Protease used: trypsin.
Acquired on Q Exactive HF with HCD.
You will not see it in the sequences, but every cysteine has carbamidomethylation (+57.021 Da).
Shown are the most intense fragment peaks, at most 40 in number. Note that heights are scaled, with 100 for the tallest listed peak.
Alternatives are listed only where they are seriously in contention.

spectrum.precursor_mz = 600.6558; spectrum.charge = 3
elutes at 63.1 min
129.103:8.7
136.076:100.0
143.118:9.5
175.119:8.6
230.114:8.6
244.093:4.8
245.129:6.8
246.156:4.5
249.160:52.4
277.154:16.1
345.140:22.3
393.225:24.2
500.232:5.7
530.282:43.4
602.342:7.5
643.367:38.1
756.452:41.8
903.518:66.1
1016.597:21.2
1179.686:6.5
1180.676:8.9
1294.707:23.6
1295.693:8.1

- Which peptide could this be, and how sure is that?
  {"YLTQDYLFLIHFAR": 0.99}

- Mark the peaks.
  136.076 immonium Y
175.119 y1+
230.114 internal TQ
244.093 internal QD
246.156 y2+
249.160 a2+
277.154 b2+
345.140 internal TQD
393.225 y3+
530.282 y4+
643.367 y5+
756.452 y6+
903.518 y7+
1016.597 y8+
1294.707 y10+